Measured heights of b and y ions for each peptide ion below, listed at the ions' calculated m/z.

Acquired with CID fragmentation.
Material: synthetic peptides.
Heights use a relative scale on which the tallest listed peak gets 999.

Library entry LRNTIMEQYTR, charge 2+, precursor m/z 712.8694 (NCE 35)
270.1924 Th, 64 <b2>; 276.1666 Th, 32 <y2>; 365.2074 Th, 97 <b6 2+>
384.2354 Th, 64 <b3>; 429.7287 Th, 32 <b7 2+>; 439.2299 Th, 97 <y3>
470.7315 Th, 129 <y7 2+>; 485.2831 Th, 161 <b4>; 493.7580 Th, 97 <b8 2+>
521.2553 Th, 97 <y8 2+>; 567.2885 Th, 419 <y4>; 575.2897 Th, 64 <b9 2+>
578.2768 Th, 97 <y9 2+>; 598.3671 Th, 226 <b5>; 625.8135 Th, 129 <b10 2+>
656.3273 Th, 258 <y10 2+>; 696.3311 Th, 999 <y5>; 729.4076 Th, 97 <b6>
827.3716 Th, 226 <y6>; 858.4502 Th, 387 <b7>; 940.4557 Th, 129 <y7>
986.5088 Th, 161 <b8>; 1041.5034 Th, 129 <y8>; 1149.5721 Th, 97 <b9>
1155.5463 Th, 290 <y9>; 1250.6198 Th, 129 <b10>

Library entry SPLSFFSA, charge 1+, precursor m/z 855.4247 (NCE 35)
298.1761 Th, 110 <b3>; 385.2082 Th, 60 <b4>; 471.2238 Th, 10 <y4>
532.2766 Th, 300 <b5>; 558.2559 Th, 60 <y5>; 671.3399 Th, 60 <y6>
679.3450 Th, 999 <b6>; 766.3770 Th, 989 <b7>

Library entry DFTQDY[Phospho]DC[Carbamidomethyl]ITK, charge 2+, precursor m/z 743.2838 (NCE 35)
248.1605 Th, 40 <y2>; 263.1026 Th, 70 <b2>; 318.6547 Th, 20 <y5 2+>
361.2445 Th, 40 <y3>; 364.1503 Th, 70 <b3>; 440.1695 Th, 10 <y6 2+>
492.2089 Th, 40 <b4>; 497.6830 Th, 50 <y7 2+>; 521.2752 Th, 90 <y4>
561.7123 Th, 190 <y8 2+>; 607.2358 Th, 70 <b5>; 612.2361 Th, 999 <y9 2+>
636.3021 Th, 130 <y5>; 685.7703 Th, 150 <y10 2+>; 850.2655 Th, 40 <b6>
879.3318 Th, 210 <y6>; 965.2924 Th, 50 <b7>; 994.3588 Th, 440 <y7>
1122.4174 Th, 100 <y8>; 1125.3231 Th, 20 <b8>; 1223.4650 Th, 110 <y9>
1238.4071 Th, 100 <b9>; 1339.4548 Th, 60 <b10>

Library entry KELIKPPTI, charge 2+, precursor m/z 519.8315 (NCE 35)
233.1496 Th, 12 <y2>; 242.6601 Th, 23 <b4 2+>; 258.1448 Th, 128 <b2>
330.2024 Th, 46 <y3>; 355.2340 Th, 23 <b6 2+>; 371.2289 Th, 116 <b3>
403.7604 Th, 23 <b7 2+>; 427.2551 Th, 999 <y4>; 454.2842 Th, 256 <b8 2+>
455.7840 Th, 35 <y8 2+>; 484.3130 Th, 232 <b4>; 555.3501 Th, 395 <y5>
612.4079 Th, 267 <b5>; 668.4341 Th, 290 <y6>; 709.4607 Th, 23 <b6>
781.5182 Th, 709 <y7>; 806.5134 Th, 12 <b7>; 907.5612 Th, 12 <b8>
910.5608 Th, 767 <y8>

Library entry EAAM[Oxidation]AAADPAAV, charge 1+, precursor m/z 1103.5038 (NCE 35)
357.2133 Th, 20 <y4>; 419.1595 Th, 20 <b4>; 472.2402 Th, 210 <y5>
490.1966 Th, 30 <b5>; 543.2773 Th, 250 <y6>; 561.2337 Th, 110 <b6>
614.3144 Th, 190 <y7>; 632.2708 Th, 160 <b7>; 685.3515 Th, 60 <y8>
747.2978 Th, 739 <b8>; 832.3869 Th, 50 <y9>; 844.3505 Th, 40 <b9>
903.4241 Th, 40 <y10>; 915.3876 Th, 390 <b10>; 986.4247 Th, 999 <b11>

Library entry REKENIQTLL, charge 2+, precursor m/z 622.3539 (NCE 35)
245.1860 Th, 68 <y2>; 286.1510 Th, 102 <b2>; 329.1694 Th, 34 <b5 2+>
346.2336 Th, 34 <y3>; 385.7114 Th, 85 <b6 2+>; 414.2459 Th, 135 <b3>
449.7407 Th, 186 <b7 2+>; 474.2922 Th, 135 <y4>; 500.2645 Th, 254 <b8 2+>
543.2885 Th, 999 <b4>; 544.3033 Th, 85 <y9 2+>; 556.8066 Th, 931 <b9 2+>
587.3763 Th, 68 <y5>; 657.3315 Th, 102 <b5>; 770.4155 Th, 372 <b6>
898.4741 Th, 390 <b7>; 958.5568 Th, 34 <y8>; 999.5218 Th, 68 <b8>
1112.6058 Th, 51 <b9>

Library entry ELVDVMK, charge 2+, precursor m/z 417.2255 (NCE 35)
147.1128 Th, 150 <y1>; 243.1339 Th, 60 <b2>; 278.1533 Th, 549 <y2>
296.1622 Th, 320 <y5 2+>; 377.2217 Th, 280 <y3>; 492.2487 Th, 999 <y4>
591.3171 Th, 270 <y5>; 687.3382 Th, 10 <b6>

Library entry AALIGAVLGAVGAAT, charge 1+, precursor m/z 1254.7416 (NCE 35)
497.3082 Th, 10 <b6>; 596.3766 Th, 40 <b7>; 659.3723 Th, 20 <y8>
709.4607 Th, 60 <b8>; 766.4822 Th, 80 <b9>; 837.5193 Th, 280 <b10>
936.5877 Th, 460 <b11>; 993.6091 Th, 210 <b12>; 1064.6462 Th, 639 <b13>
1135.6833 Th, 999 <b14>

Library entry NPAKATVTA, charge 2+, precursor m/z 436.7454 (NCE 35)
191.1026 Th, 350 <y2>; 212.1030 Th, 120 <b2>; 241.6397 Th, 10 <b5 2+>
283.1401 Th, 60 <b3>; 290.1711 Th, 50 <y3>; 292.1635 Th, 10 <b6 2+>
295.6790 Th, 10 <y6 2+>; 331.1976 Th, 20 <y7 2+>; 341.6978 Th, 30 <b7 2+>
379.7240 Th, 400 <y8 2+>; 391.2187 Th, 280 <y4>; 392.2216 Th, 999 <b8 2+>
411.2350 Th, 90 <b4>; 462.2558 Th, 60 <y5>; 583.3198 Th, 70 <b6>
590.3508 Th, 120 <y6>; 661.3879 Th, 150 <y7>; 682.3882 Th, 270 <b7>
758.4407 Th, 10 <y8>; 783.4359 Th, 50 <b8>

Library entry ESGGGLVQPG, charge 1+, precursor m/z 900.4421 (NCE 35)
301.1506 Th, 30 <y3>; 501.2303 Th, 30 <b6>; 600.2988 Th, 140 <b7>
684.3675 Th, 30 <y8>; 728.3574 Th, 999 <b8>; 825.4101 Th, 30 <b9>

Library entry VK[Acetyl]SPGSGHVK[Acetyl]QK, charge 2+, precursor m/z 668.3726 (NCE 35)
270.1812 Th, 240 <b2>; 275.1714 Th, 20 <y2>; 357.2133 Th, 410 <b3>
413.2325 Th, 10 <y7 2+>; 441.7432 Th, 40 <y8 2+>; 445.2769 Th, 120 <y3>
446.2378 Th, 20 <b9 2+>; 490.2696 Th, 160 <y9 2+>; 511.2875 Th, 10 <b5>
533.7856 Th, 579 <y10 2+>; 544.3453 Th, 60 <y4>; 595.3198 Th, 40 <b11 2+>
598.3195 Th, 20 <b6>; 618.8384 Th, 160 <y11 2+>; 655.3409 Th, 10 <b7>
681.4042 Th, 40 <y5>; 738.4257 Th, 80 <y6>; 792.3999 Th, 50 <b8>
825.4577 Th, 50 <y7>; 882.4792 Th, 80 <y8>; 891.4683 Th, 90 <b9>
979.5320 Th, 999 <y9>; 1061.5739 Th, 80 <b10>; 1066.5640 Th, 779 <y10>
1189.6324 Th, 40 <b11>